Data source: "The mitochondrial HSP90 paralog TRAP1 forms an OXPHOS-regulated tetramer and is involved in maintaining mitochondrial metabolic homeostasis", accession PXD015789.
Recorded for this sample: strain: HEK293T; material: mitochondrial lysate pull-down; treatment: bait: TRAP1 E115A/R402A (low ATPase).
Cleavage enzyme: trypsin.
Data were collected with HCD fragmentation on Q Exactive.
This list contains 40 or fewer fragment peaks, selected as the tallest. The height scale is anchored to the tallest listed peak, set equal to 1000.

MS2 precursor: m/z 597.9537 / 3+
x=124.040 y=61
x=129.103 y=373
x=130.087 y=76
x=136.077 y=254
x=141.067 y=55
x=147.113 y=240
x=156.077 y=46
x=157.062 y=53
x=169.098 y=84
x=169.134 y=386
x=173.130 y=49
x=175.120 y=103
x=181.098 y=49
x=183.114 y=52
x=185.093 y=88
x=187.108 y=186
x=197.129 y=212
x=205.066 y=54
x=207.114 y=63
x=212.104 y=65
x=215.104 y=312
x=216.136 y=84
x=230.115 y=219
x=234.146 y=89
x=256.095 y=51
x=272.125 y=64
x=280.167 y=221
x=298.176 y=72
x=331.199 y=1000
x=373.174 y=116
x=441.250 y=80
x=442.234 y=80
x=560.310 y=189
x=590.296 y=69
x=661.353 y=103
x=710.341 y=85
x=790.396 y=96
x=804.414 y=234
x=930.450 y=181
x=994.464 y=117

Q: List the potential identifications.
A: VDGTPVTQGM(+15.99)ETTQPSK, probability 99%

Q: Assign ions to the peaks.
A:
- 147.113: y1
- 234.146: y2
- 331.199: y3
- 560.310: y5
- 661.353: y6
- 790.396: y7
- 994.464: y9
- 710.341: y13++
- 215.104: b2
- 272.125: b3
- 373.174: b4
- 129.103: y1-H2O
- 130.087: y1-NH3
- 216.136: y2-H2O
- 441.250: y4-H2O
- 442.234: y4-NH3
- 930.450: y9-CH4SO
- 187.108: a2
- 169.134: int(PV-CO)
- 185.093: int(PS)
- 197.129: int(PV)
- 205.066: int(GM(+15.99))
- 212.104: int(TQ-H2O)
- 230.115: int(TQ)
- 280.167: int(TPV-H2O)
- 298.176: int(TPV)

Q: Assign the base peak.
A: m/z 331.199: y3, the last 3 residues (PSK), charge 1+.